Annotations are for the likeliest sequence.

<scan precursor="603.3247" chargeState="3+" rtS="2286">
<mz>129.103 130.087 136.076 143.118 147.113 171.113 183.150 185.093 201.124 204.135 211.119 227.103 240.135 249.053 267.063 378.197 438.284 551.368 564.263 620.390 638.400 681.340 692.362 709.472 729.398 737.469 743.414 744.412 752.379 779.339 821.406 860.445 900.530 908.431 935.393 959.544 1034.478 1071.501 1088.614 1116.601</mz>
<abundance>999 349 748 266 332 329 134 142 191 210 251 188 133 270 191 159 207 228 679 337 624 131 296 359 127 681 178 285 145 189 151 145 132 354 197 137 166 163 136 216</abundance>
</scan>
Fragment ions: 147.113 is y1 +K | 204.135 is y2 +G | 378.197 is y4 +SS | 564.263 is y6 +GE | 692.362 is y7 +K | 821.406 is y8 +E | 908.431 is y9 +S | 1071.501 is y10 +Y | 438.284 is b4 | 551.368 is b5 +I | 638.400 is b6 +S | 737.469 is b7 +V | 900.530 is b8 +Y | 1116.601 is b10 +SE | 129.103 is y1-H2O | 130.087 is y1-NH3 | 860.445 is y16-NH3(2+) | 211.119 is b2-NH3 | 620.390 is b6-H2O | 709.472 is a7 | 1088.614 is a10 | 201.124 is IS internal | 136.076 is Y immonium
Rank 1: ARPLISVYSEKGESSGK [firm, 99%]
Mods: none | Elemental formula: C78H130N22O27 | Intensity explained: 71% | Backbone bonds with an ion: 11 of 16 | Protein: Large ribosomal subunit protein uL4 (RPL4, P36578) | Position in protein: 4-20 | Taxon: Homo sapiens | Stretches of unproven order: A1-L4, G12-E13

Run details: The sample was prepared from Homo sapiens. Conditions of this sample: material: colon mucosa biopsy; clinical group: rheumatoid arthritis, gastrointestinal healthy; method: label-free LC-MS/MS, Q Exactive Plus, positive DDA. Acquired with HCD fragmentation.